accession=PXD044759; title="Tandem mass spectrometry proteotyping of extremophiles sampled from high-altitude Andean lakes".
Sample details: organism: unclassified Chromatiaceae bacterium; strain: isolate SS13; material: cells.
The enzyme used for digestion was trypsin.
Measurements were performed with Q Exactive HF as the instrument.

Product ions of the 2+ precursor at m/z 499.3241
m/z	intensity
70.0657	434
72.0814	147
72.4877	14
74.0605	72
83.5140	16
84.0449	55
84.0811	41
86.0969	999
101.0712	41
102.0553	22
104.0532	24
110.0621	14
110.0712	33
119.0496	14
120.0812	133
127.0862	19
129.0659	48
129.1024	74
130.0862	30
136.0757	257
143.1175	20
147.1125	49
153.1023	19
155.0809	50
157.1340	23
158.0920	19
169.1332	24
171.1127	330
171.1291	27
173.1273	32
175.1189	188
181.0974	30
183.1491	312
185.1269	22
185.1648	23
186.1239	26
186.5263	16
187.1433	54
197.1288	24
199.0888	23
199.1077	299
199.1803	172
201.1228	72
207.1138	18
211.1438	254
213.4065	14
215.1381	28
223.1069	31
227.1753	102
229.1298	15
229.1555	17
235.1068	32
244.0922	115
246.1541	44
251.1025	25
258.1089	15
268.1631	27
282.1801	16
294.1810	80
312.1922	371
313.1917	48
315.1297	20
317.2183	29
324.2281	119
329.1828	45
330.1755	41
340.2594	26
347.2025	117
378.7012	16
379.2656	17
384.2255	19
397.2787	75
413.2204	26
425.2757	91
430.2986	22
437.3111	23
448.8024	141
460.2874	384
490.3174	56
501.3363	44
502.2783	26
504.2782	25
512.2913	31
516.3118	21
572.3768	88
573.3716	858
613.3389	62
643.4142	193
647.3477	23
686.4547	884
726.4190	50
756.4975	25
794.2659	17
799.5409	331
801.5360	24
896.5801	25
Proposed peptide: TPIIILTAR - very strong
Modified residues: none | Molecular formula: C46H84N12O12 | Share of listed intensity explained: 73% | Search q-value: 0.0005 | Order taken from the database: none
Annotated peaks: immonium P at 70.0657, a1 at 74.0605, immonium L/I at 86.0969, y1-NH3 at 158.0920, a2 at 171.1127, y1 at 175.1189, b2-H2O at 181.0974, PI-CO internal at 183.1491, LT-CO internal at 187.1433, LT-H2O internal at 197.1288, b2 at 199.1077, II-CO internal at 199.1803, PI internal at 211.1438, LT internal at 215.1381, II internal at 227.1753, y2-NH3 at 229.1298, y2 at 246.1541, b3-H2O at 294.1810, b3 at 312.1922, PII internal at 324.2281, y3-NH3 at 330.1755, III internal at 340.2594, y3 at 347.2025, a4 at 397.2787, b4 at 425.2757, PIII internal at 437.3111, y8++ at 448.8024, y4 at 460.2874, precursor-H2O++ at 490.3174, y5 at 573.3716, y6 at 686.4547, y7 at 799.5409